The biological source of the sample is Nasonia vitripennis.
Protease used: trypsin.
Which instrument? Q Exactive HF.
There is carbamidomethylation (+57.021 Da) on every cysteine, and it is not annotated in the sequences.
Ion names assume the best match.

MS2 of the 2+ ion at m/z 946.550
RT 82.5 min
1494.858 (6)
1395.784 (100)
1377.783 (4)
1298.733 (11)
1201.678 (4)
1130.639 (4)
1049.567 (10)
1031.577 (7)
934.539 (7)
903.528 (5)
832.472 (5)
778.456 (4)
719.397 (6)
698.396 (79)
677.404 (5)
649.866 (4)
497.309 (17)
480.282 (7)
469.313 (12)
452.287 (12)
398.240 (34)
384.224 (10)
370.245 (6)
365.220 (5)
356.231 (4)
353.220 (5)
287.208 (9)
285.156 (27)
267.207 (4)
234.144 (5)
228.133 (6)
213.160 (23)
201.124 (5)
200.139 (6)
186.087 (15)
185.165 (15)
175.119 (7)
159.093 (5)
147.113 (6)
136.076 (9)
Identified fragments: 1395.784 -> y(14) | 698.396 -> y(14)^2+ | 398.240 -> b(4) | 285.156 -> internal VGQ | 213.160 -> b(2) | 497.309 -> b(5) | 185.165 -> a(2) | 186.087 -> internal GQ | 469.313 -> a(5) | 1298.733 -> y(13) | 384.224 -> internal VGQV | 1031.577 -> y(10) | 480.282 -> b(5)-NH3 | 719.397 -> y(7) | 147.113 -> y(1) | 228.133 -> internal QV | 370.245 -> a(4) | 1494.858 -> y(15) | 200.139 -> internal QV-CO | 234.144 -> y(2) | 201.124 -> internal LS | 365.220 -> internal VPPA | 832.472 -> y(8) | 1377.783 -> y(14)-H2O | 1201.678 -> y(12) | 649.866 -> y(13)^2+ | 1130.639 -> y(11)
Candidates, best first:
1. LVGQVPPAVQALTGVDLSK | confident
Chemical formula: C85H146N22O26; Explained intensity: 83%; Backbone bonds with an ion: 11 of 18; From protein: Band 7 domain-containing protein (A0A7M7H8W5); Organism: Nasonia vitripennis; Precursor neutral mass: 1891.085 Da; Stretches of unproven order: L1-V2, G3-Q4, Q10-A11, T13-L17